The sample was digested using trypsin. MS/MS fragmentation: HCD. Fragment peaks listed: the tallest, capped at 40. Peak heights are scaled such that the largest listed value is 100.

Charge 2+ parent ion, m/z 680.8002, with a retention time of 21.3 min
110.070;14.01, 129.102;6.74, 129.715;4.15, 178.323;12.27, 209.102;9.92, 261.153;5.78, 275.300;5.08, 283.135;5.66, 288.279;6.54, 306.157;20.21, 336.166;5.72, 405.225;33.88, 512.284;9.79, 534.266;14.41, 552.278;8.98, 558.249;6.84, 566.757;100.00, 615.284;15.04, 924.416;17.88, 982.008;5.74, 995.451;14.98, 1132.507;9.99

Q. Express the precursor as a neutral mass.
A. A neutral mass of 1359.586 Da follows from (m/z − 1.00728) × 2.

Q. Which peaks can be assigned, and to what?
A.
y(2) +NK: 261.15
y(7): 924.42
y(8) +A: 995.45
y(9) +H: 1132.51
y(9)++: 566.76
y(10)++ +P: 615.28
y(1)-H2O: 129.10
y(9)-NH3++: 558.25
int. PHA: 306.16
Imm-H: 110.07

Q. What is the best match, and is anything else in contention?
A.
#1 MPHAYDEQQNK (prob. 99%)

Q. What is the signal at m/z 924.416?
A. That peak, m/z 924.416, is y(7): the last 7 residues (YDEQQNK), charge 1+.

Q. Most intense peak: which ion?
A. m/z 566.757 is assigned as y(9)++, that is, the last 9 residues (HAYDEQQNK), charge 2+.

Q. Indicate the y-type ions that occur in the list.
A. y2, y7, y8, y9 and y10.

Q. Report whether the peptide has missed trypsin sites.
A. No site was missed.